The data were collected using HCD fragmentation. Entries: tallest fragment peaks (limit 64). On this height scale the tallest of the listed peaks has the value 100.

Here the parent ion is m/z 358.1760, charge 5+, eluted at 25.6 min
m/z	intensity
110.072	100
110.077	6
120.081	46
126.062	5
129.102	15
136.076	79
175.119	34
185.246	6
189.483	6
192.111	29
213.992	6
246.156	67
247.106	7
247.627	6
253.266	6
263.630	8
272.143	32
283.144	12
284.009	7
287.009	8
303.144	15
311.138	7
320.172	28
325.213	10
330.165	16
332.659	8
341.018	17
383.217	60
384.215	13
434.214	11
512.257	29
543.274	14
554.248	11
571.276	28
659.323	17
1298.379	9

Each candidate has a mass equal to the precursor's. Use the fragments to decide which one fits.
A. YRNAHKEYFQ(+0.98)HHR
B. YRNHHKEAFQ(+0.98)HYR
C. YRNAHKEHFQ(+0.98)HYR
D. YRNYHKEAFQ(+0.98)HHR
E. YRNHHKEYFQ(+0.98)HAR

E, which is YRNHHKEYFQ(+0.98)HAR. Totals of matched b and y ions: 3 for A, 4 for B, 3 for C, 3 for D and 10 for E.

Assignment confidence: very strong, 99%
Annotated peaks: 110.072 imm. H | 120.081 imm. F | 136.076 imm. Y | 175.119 y1 | 192.111 y3++ | 246.156 y2 | 283.144 int YF-CO | 303.144 b2-NH3 | 311.138 int YF | 320.172 b2 | 330.165 y5++ | 383.217 y3 | 434.214 b3 | 512.257 y4 | 543.274 a4 | 554.248 b4-NH3 | 571.276 b4 | 659.323 y5